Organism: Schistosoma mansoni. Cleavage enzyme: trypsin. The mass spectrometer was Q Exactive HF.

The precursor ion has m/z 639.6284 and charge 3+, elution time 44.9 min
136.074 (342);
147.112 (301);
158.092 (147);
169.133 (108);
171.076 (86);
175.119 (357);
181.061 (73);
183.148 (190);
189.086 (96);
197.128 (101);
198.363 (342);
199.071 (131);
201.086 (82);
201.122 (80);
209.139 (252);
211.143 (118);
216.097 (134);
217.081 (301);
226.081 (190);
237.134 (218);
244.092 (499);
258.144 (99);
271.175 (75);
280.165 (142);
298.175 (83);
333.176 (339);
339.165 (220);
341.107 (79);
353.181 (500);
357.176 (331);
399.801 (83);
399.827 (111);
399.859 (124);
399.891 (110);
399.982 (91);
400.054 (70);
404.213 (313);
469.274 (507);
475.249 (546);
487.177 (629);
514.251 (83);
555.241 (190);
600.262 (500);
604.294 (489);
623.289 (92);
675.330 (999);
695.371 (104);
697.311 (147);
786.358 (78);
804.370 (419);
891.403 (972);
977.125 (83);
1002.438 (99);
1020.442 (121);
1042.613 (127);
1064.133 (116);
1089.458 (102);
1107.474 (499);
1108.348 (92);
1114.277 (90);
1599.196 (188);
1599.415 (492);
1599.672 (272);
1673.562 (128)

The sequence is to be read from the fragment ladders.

The precursor is at m/z 639.6284, its charge is 3+, and its neutral mass is 1915.863 Da.

y series read C-terminus first; origin at water plus a proton (19.018):
y1 147.112: +128.094 = K
y 333.176: +186.064 = a gap that could be W, or A + D, or E + G
y 404.213: +71.037 = A
y 475.249: +71.036 = A
y 604.294: +129.045 = E
y 675.330: +71.036 = A
y 804.370: +129.040 = E
y 891.403: +87.033 = S
y 1020.442: +129.039 = E
y 1107.474: +87.032 = S
MH+ exceeds the last y ion by 809.40, corresponding to a gap that this step does not resolve

b series read N-terminus first; origin at a proton (1.007):
b2 244.092: +243.085 = a gap that could be D + Q, or E + N, or G + W
b4 487.177: +243.085 = a gap that could be D + Q, or E + N, or G + W
b5 600.262: +113.085 = L/I
b6 697.311: +97.049 = P

From b 697.311, y 1107.474 and the neutral mass: 113.09 = L/I

Together the steps give (243.085 Da)(243.085 Da)LPLSESEAEAA(186.064 Da)K, with each open stretch written as its mass. I and L are not distinguished.

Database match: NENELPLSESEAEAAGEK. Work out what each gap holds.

Gap 243.085 -> NE (243.086)
Gap 243.085 -> NE (243.086)
Gap 186.064 -> GE (186.064)
The whole peptide comes to 1915.865 Da, against 1915.863 measured.

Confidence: very strong, 99%
Peaks accounted for: 147.112: y(1) | 183.148: int. LP-CO | 189.086: int. SE-CO | 199.071: int. SE-H2O | 201.086: int. EA | 201.122: int. LS | 211.143: int. LP | 216.097: a(2) | 217.081: int. SE | 226.081: b(2)-H2O | 244.092: b(2) | 258.144: y(2)-H2O | 280.165: int. PLS-H2O | 298.175: int. PLS | 333.176: y(3) | 339.165: int. NEL-H2O | 341.107: b(3)-NH3 | 357.176: int. NEL | 404.213: y(4) | 475.249: y(5) | 487.177: b(4) | 514.251: int. PLSES | 600.262: b(5) | 604.294: y(6) | 675.330: y(7) | 697.311: b(6) | 786.358: y(8)-H2O | 804.370: y(8) | 891.403: y(9) | 1002.438: y(10)-H2O | 1020.442: y(10) | 1089.458: y(11)-H2O | 1107.474: y(11)